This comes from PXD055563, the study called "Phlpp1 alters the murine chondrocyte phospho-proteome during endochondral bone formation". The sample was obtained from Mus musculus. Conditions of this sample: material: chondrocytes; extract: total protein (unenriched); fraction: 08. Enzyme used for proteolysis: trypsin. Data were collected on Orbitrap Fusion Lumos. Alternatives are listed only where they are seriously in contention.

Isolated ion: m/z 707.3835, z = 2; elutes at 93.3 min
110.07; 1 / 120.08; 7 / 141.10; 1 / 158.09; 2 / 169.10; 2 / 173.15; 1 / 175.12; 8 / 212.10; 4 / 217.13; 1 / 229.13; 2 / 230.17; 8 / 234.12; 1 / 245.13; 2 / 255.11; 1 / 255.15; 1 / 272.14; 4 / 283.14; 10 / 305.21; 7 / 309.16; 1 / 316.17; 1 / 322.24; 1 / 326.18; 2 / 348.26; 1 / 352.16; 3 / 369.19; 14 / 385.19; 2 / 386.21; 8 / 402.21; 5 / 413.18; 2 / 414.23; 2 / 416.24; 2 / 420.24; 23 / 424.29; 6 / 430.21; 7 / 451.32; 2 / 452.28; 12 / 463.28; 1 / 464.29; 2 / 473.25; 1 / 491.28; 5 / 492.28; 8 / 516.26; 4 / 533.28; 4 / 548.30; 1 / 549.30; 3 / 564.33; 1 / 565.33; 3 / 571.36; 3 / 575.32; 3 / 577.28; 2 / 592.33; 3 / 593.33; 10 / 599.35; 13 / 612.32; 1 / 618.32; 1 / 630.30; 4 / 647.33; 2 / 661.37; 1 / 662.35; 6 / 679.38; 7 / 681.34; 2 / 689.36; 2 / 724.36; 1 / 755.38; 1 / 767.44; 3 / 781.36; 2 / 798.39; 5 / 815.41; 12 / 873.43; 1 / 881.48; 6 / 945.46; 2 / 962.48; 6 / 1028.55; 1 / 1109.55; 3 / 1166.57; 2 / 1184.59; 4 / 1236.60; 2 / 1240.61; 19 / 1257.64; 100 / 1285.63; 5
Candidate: [TMTpro]-FFPANFPNR (confidence 0.99)
Molecular formula: C62[13C]7H97N15[15N]2O15
Labelled peaks:
  369.19 y3-NH3
  599.35 b2
  452.28 b1
  815.41 y7
  283.14 int PAN
  386.21 y3
  175.12 y1
  430.21 int FPAN
  305.21 cleaved tag
  120.08 F immonium
  962.48 y8
  424.29 a1
  881.48 b5
  798.39 y7-NH3
  516.26 y4-NH3
  272.14 y2-NH3
  533.28 y4
  630.30 y5-NH3
  571.36 a2
  767.44 b4
  158.09 y1-NH3
  945.46 y8-NH3
  647.33 y5
  316.17 int FPA
  1028.55 b6